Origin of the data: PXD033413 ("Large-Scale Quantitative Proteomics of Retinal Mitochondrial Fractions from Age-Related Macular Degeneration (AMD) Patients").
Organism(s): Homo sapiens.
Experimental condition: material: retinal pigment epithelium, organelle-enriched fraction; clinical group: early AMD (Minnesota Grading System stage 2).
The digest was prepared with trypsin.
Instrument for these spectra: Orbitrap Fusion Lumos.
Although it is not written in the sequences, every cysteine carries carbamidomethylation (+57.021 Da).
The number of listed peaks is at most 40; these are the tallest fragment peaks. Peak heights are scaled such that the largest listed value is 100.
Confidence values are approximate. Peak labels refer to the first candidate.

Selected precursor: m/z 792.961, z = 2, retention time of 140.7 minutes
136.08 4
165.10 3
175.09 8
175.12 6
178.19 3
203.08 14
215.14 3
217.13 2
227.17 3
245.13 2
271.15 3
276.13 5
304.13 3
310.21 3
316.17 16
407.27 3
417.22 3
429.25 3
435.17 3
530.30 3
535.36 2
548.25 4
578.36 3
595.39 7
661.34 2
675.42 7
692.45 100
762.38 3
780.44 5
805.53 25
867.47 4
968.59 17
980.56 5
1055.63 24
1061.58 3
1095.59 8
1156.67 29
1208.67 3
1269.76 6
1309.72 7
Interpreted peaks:
mz,ion
175.12,y1
595.39,y5
692.45,y6
805.53,y7
968.59,y8
1055.63,y9
1156.67,y10
1269.76,y11
203.08,b2
316.17,b3
429.25,b4
530.30,b5
578.36,y5-NH3
675.42,y6-NH3
762.38,b7-H2O
175.09,a2
215.14,LT internal
227.17,LL internal
245.13,ML internal
136.08,imm(Y)
Shortlist: {"AMLLTSYLPPPLLR": "99%"}
Modifications: none
Formula: C75H125N17O18S
Bonds covered: 9 of 13
Protein: LETM1 domain-containing protein 1 (LETMD1, Q6P1Q0)
Position in protein: 260-273
Observed mass: 1583.907 Da
Looks chimeric with: FQTIDLSPFLFTR, 2+, precursor 792.92. Ions: b2 276.13, y6 780.44, y7 867.47, y8 980.56, y9 1095.59, y10 1208.67, y11 1309.72